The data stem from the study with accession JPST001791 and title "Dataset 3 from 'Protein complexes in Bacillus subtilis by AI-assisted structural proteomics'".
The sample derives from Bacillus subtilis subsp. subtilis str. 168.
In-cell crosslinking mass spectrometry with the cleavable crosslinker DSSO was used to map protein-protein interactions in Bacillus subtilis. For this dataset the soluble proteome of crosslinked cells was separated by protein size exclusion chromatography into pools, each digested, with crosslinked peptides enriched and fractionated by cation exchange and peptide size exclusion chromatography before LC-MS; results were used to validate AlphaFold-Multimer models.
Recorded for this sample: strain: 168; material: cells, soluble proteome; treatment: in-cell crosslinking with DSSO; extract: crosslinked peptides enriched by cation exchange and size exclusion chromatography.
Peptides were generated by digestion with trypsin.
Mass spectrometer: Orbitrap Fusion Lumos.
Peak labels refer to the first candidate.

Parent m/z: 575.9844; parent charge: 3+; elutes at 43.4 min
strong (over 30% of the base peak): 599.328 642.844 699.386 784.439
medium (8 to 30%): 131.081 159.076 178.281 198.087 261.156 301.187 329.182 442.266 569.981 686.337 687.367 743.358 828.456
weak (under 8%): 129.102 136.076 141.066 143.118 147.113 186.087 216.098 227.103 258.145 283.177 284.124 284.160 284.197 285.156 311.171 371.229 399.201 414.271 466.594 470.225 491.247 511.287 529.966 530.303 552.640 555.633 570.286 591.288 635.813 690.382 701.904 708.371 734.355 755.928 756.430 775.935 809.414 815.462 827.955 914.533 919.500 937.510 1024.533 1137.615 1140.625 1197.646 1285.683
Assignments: y12++ at 642.84; y13++ at 699.39; y15++ at 784.44; y11++ at 599.33; a4 at 301.19; prec-H2O+++ at 569.98; b3-H2O at 198.09; b4 at 329.18; b5 at 442.27; y6 at 687.37; b2 at 159.08; y16++ isotope at 828.46; y2++ at 131.08; y2 at 261.16; y1-H2O at 129.10; internal SGLL at 371.23; y16++ at 827.96; y14++ isotope at 756.43; y14++ at 755.93; internal SGL at 258.15; b3 at 216.10; a5 at 414.27; y7 at 815.46; y4 at 491.25; y11 at 1197.65; y13-H2O++ at 690.38; b2-H2O at 141.07; y1 at 147.11; y10 at 1140.63; internal GLL at 284.20; b4-H2O at 311.17; internal PE at 227.10; y8 at 914.53; internal GPE at 284.12; b6-H2O at 511.29
Rank 1: ASGLLSGPEVKPVTENK
Confidence: 99%
Molecular formula: C75H128N20O26
Calculated monoisotopic mass: 1724.9309 Da
Error: +0.3 ppm
Matched intensity: 79%
Cleavages seen: 13 of 16
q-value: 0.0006
Protein: 6-phosphogluconate dehydrogenase, NADP(+)-dependent, decarboxylating (gndA, P80859)
Neutral mass: 1724.931 Da